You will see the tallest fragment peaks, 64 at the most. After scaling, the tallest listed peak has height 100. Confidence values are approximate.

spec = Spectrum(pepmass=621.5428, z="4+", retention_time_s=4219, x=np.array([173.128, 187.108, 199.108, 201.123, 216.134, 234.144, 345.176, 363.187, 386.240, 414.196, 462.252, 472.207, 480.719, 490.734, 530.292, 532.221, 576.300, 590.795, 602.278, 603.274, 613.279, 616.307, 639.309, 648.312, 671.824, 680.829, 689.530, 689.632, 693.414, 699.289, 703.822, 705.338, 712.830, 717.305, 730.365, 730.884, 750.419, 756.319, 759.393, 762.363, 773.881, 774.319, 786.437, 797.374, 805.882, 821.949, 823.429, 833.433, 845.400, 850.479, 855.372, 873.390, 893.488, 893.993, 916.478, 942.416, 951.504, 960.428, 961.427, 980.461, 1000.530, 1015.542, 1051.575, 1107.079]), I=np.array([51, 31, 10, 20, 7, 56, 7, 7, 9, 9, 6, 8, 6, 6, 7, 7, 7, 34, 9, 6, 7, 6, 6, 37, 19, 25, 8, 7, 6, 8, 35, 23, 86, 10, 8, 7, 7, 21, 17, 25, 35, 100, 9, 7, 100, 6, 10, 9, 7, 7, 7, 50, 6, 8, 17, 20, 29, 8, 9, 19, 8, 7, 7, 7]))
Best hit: KEQTDDGVSVEDTVM[Oxidation]KENVESK
Confidence: 0.99
Explained intensity: 79%; Cleavages seen: 15 of 21; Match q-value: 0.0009; Stretches of unproven order: K1-D5, T13-V14, S21-K22
Ion assignments: 805.88 y(14) 2+, 774.32 b(7), 712.83 y(12) 2+, 234.14 y(2), 173.13 internal TV-CO, 873.39 b(8), 648.31 y(11) 2+, 773.88 y(14)-CH4SO 2+, 703.82 y(12)-H2O 2+, 590.80 y(10) 2+, 187.11 internal VS, 680.83 y(12)-CH4SO 2+, 762.36 y(13) 2+, 705.34 y(6), 756.32 b(7)-H2O, 201.12 internal TV, 942.42 b(9)-H2O, 980.46 y(8), 717.31 b(6), 602.28 b(5), 833.43 y(7), 961.43 b(9) iso1, 699.29 b(6)-H2O, 960.43 b(9), 730.37 y(13)-CH4SO 2+, 472.21 b(9)-NH3 2+, 855.37 b(8)-H2O, 363.19 y(3), 797.37 y(14)-NH3 2+, 576.30 y(5), 345.18 y(3)-H2O, 216.13 y(2)-H2O, 1015.54 y(9)-CH4SO, 845.40 a(8), 480.72 b(9) 2+, 462.25 y(4), 490.73 y(8) 2+, 616.31 y(11)-CH4SO 2+, 639.31 y(11)-H2O 2+

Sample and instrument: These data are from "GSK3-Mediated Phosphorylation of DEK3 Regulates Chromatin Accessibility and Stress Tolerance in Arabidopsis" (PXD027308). Origin (species): Arabidopsis thaliana. Conditions of this sample: material: seedling nuclei; time: 10 days old; genotype: DEK3 T313D-GFP (phospho-mimic); treatment: GFP immunoprecipitation; extract: anti-GFP pull-down of cross-linked nuclear extract. Protein digestion was performed with trypsin. Acquired on Q Exactive with HCD.